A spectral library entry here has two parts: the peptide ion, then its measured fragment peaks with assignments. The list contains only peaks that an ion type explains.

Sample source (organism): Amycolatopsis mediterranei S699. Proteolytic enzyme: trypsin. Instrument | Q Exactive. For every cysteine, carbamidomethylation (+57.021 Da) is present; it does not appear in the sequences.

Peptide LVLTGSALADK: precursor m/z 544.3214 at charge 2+
84.08 4 Imm-K-NH3
86.10 100 Imm-L/I
129.10 5 y1-H2O
147.11 5 y1
185.16 94 a2
187.14 7 LT-CO internal
213.16 52 b2
215.14 18 LT internal
262.14 6 y2
333.18 11 y3
446.26 7 y4
604.33 5 y6
661.35 32 y7
762.40 39 y8
857.47 8 y9-H2O
875.48 62 y9
Estimated confidence: very strong

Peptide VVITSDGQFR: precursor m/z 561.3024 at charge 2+
84.04 4 Imm-Q-NH3
86.10 76 Imm-L/I
101.07 2 Imm-Q
120.08 11 Imm-F
158.09 2 y1-NH3
171.15 99 a2
175.12 15 y1
185.16 9 VI-CO internal
187.14 15 IT-CO internal
197.13 2 IT-H2O internal
199.14 85 b2
213.16 5 VI internal
215.14 16 IT internal
312.23 8 b3
507.27 40 y4
622.29 13 y5
709.32 58 y6
792.36 4 y7-H2O
810.37 100 y7
905.44 4 y8-H2O
906.42 2 y8-NH3
923.46 97 y8
1022.52 5 y9
Estimated confidence: very strong

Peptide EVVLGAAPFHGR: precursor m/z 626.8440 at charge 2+
102.05 7 a1
110.07 6 Imm-H
120.08 6 Imm-F
143.12 2 LG-CO internal
171.11 4 LG internal
175.12 8 y1
185.16 13 VL-CO internal
199.14 1 VV internal
201.12 33 a2
211.11 8 b2-H2O
213.16 7 VL internal
229.12 56 b2
232.14 8 y2
242.15 4 LGA internal
270.18 2 VLG internal
310.18 12 b3-H2O
313.18 2 LGAA internal
328.19 30 b3
342.68 2 y6^2+
369.20 3 y3
406.71 5 y8^2+
423.25 2 b4-H2O
463.25 8 y9^2+
480.28 4 b5-H2O
498.29 2 b5
512.79 6 y10^2+
516.26 2 y4
569.32 2 b6
613.32 48 y5
667.33 2 y6-NH3
684.36 22 y6
755.39 18 y7
795.39 5 y8-NH3
812.41 100 y8
925.50 53 y9
1024.56 18 y10
Estimated confidence: very strong

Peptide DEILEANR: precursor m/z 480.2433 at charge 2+
84.04 7 Imm-E-H2O
86.10 100 Imm-L/I
88.04 7 a1
102.06 9 Imm-E
112.09 5 Imm-R-NH3
173.09 7 EA-CO internal
175.12 23 y1
199.18 10 IL-CO internal
201.09 5 EA internal
215.14 16 EI-CO internal
217.08 49 a2
227.18 4 IL internal
243.13 8 EI internal
245.08 83 b2
272.14 4 y2-NH3
314.17 4 LEA internal
358.16 15 b3
360.20 25 y3
471.23 7 precursor-H2O^2+
489.24 51 y4
602.32 82 y5
715.41 32 y6
Estimated confidence: very strong

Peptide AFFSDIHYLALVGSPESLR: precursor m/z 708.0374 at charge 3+
175.12 6 y1
191.12 33 a2
219.11 17 b2
301.17 9 y5^2+
375.23 6 y3
601.33 28 y5
688.36 10 y6
745.38 100 y7
844.46 31 y8
957.53 8 y9
1094.53 10 b9
1141.65 6 y11
1165.57 33 b10
1278.63 8 b11
Estimated confidence: very strong